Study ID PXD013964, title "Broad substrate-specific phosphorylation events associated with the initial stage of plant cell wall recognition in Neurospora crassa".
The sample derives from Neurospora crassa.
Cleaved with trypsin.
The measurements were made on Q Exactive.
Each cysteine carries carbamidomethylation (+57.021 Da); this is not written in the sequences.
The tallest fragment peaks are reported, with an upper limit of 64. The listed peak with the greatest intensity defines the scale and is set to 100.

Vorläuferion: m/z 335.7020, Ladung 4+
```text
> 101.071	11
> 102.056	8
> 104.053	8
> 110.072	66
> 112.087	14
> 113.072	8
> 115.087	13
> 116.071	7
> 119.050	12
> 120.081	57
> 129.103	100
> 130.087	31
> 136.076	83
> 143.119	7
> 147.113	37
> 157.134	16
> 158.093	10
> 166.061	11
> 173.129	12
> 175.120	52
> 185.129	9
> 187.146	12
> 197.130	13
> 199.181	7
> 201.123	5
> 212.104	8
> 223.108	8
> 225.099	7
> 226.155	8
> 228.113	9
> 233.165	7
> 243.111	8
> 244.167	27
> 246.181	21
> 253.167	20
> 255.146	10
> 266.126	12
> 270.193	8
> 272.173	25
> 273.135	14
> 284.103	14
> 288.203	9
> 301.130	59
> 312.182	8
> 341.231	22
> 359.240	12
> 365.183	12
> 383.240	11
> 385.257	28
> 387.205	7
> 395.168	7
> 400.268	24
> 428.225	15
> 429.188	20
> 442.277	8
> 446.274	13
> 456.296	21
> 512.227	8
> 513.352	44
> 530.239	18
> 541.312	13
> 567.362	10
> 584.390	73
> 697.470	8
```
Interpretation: LYHQTLAIRPK
Probability: 99%
Elemental formula: C62H102N18O15
Calculated monoisotopic mass: 1338.7772 Da
Share of listed intensity explained: 49%
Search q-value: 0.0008
Species: Neurospora crassa
Residues whose order the peaks leave open: L1-T5
What each peak is:
101.07	imm Q
110.07	imm H
112.09	imm R-NH3
129.10	y(1)-H2O
130.09	y(1)-NH3
136.08	imm Y
147.11	y(1)
226.16	y(2)-H2O
233.17	y(6)³⁺
244.17	y(2)
341.23	int(AIR)
383.24	y(3)-NH3
400.27	y(3)
429.19	int(YHQ)
513.35	y(4)
530.24	int(YHQT)
567.36	y(5)-NH3
584.39	y(5)
697.47	y(6)